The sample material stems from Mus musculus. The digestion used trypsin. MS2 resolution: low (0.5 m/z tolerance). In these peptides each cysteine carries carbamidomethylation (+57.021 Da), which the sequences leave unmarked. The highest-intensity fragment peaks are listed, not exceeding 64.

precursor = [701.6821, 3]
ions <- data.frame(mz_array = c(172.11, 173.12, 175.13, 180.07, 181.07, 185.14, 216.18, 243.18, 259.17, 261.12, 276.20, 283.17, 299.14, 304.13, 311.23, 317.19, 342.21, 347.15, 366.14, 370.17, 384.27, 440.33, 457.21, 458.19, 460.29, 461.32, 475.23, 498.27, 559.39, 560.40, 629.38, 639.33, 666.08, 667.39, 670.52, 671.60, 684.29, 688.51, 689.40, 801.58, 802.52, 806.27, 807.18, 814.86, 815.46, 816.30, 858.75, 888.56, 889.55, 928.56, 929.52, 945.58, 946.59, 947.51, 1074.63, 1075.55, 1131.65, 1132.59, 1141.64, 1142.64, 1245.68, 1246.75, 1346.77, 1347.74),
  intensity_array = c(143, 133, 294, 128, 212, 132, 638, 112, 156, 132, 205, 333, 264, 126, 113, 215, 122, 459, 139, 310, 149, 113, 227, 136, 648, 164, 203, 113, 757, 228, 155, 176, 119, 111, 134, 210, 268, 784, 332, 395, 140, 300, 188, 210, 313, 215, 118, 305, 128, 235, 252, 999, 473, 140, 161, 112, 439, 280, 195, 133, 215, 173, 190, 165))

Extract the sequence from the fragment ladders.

The precursor ion (m/z 701.6821, charge 3+) has a neutral mass of 2102.024 Da.

y series, C-terminal end first, starting from the mass of water plus a proton (19.018):
y1 175.13: +156.11 = R
y2 276.20: +101.07 = T
y3 347.15: +70.95 = A
y4 460.29: +113.14 = L/I
y5 559.39: +99.10 = V
y6 688.51: +129.12 = E
y7 801.58: +113.07 = L/I
y8 888.56: +86.98 = S
y9 945.58: +57.02 = G
y10 1074.63: +129.05 = E
y11 1131.65: +57.02 = G
y12 1245.68: +114.03 = N
y13 1346.77: +101.09 = T
Step from the final y ion to the whole peptide (MH+): 756.26 = a stretch that the mass alone does not identify

b-ion ladder, read starting at the N-terminus, from a single proton (1.007):
b2 216.18: +215.17 = a gap consistent with K/Q + S, or N + T
b3 317.19: +101.01 = T
b5 475.23: +158.04 = a gap consistent with A + S, or G + T
b7 629.38: +154.15 = a gap consistent with G + P

Joining the ladders at b 629.38 and y 1346.77: 127.89 = K/Q

What the steps support is [215.17 Da]T[158.04 Da][154.15 Da](K/Q)TNGEGSLEVLATR; they leave the rest open. Mass does not tell L from I, so L stands for either.

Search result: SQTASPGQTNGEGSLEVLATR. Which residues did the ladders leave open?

Gap 215.17 -> SQ (215.091)
Gap 158.04 -> AS (158.069)
Gap 154.15 -> PG (154.074)
Total: 2102.024 Da calculated, 2102.024 Da from the precursor.

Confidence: secure
Peak assignments: y9 945.58 | y6 688.51 | y5 559.39 | y4 460.29 | b2 216.18 | y9 iso1 946.59 | y3 347.15 | y11 1131.65 | y7 801.58 | y6 iso1 689.40 | b4-H2O 370.17 | y8 888.56 | y1 175.13 | y11 iso1 1132.59 | b3-H2O 299.14 | y9-NH3 928.56 | y5 iso1 560.40 | b5-H2O 457.21 | y12 1245.68 | b3 317.19 | y16^2 814.86 | y2 276.20 | b5 475.23 | y13 1346.77 | y12 iso1 1246.75 | y13 iso1 1347.74 | y4 iso1 461.32 | y10 1074.63 | y2-NH3 259.17 | b7 629.38 | y7 iso1 802.52 | y8 iso1 889.55 | y17^2 858.75 | y10 iso1 1075.55